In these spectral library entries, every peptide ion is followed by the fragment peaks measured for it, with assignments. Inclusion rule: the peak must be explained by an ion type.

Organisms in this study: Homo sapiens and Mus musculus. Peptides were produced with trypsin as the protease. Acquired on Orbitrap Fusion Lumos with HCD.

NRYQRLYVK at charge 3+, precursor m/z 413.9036
147.1128 32 y_1
246.1816 5 y_2
254.1251 4 b_2-17
271.1514 3 b_2
351.1775 6 b_5-17(2+)
359.6911 35 b_5(2+)
407.7200 3 b_6-17(2+)
407.8991 3 prec-18(3+)
408.2278 7 prec-17(3+)
409.2455 3 y_3
416.2332 28 b_6(2+)
485.2781 3 y_7(2+)
489.2512 6 b_7-17(2+)
497.7648 100 b_7(2+)
522.3292 3 y_4
538.7870 2 b_8-17(2+)
547.2987 44 b_8(2+)
554.8173 4 y_8-17(2+)
562.2722 3 b_4
661.4005 2 y_5-17
701.3464 7 b_5-17
814.4308 9 b_6-17
977.4931 5 b_7-17
994.5182 8 b_7
Estimated confidence: 99%

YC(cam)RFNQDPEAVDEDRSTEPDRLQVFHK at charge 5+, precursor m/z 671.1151
147.1131 4 y_1
266.1619 2 y_2-18
284.1725 3 y_2
298.1406 2 internal PEA
324.1023 3 b_2
371.1616 3 b_5(2+)
426.6782 2 b_6-17(2+)
435.1909 5 b_6(2+)
464.2811 2 y_7(2+)
480.2039 3 b_3
484.1919 9 b_7-17(2+)
492.7046 24 b_7(2+)
512.2365 1 internal PEAVD
570.3209 5 y_9(2+)
576.6331 2 y_14(3+)
605.7526 1 b_9(2+)
619.6479 2 y_15(3+)
627.2716 4 b_4
657.9903 5 y_16(3+)
667.7135 1 prec-17(5+)
667.9127 4 prec-17(5+)+i
668.1130 4 prec-17(5+)+2i
668.3124 3 prec-17(5+)+3i
691.0130 7 y_17(3+)
714.6926 17 y_18(3+)
724.2889 2 b_5-17
741.3159 9 b_5
757.7063 10 y_19(3+)
758.0406 15 y_19(3+)+i
790.0577 60 y_20(3+)
790.3914 100 y_20(3+)+i
828.3997 6 y_21(3+)
828.7336 12 y_21(3+)+i
869.3738 6 b_6
967.3761 5 b_7-17
984.4003 30 b_7
1063.0120 2 y_18-17(2+)
1071.5331 3 y_18(2+)
Estimated confidence: 99%

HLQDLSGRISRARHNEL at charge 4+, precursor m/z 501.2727
223.1555 18 a_2
243.1341 2 y_2-18
244.0932 2 internal QD
251.1505 22 b_2
357.1771 2 y_3-18
361.1984 2 b_3-18
465.9237 16 y_12(3+)
491.7631 2 y_8(2+)
494.2362 31 b_4
496.7698 4 prec-18(4+)
497.0177 21 prec-17(4+)
497.2675 18 prec-17(4+)+i
497.6149 3 b_13(3+)
497.9448 6 b_13(3+)+i
503.6183 88 y_13(3+)
541.9609 6 y_14(3+)
584.6467 82 y_15(3+)
607.3235 2 b_5
622.3412 100 y_16(3+)
624.3266 2 b_16(3+)
646.3527 7 y_11-17(2+)
689.8685 13 y_12-17(2+)
746.4108 2 y_13-17(2+)
803.9223 6 y_14-17(2+)
812.4359 2 y_14(2+)
867.9540 3 y_15-17(2+)
Estimated confidence: 99%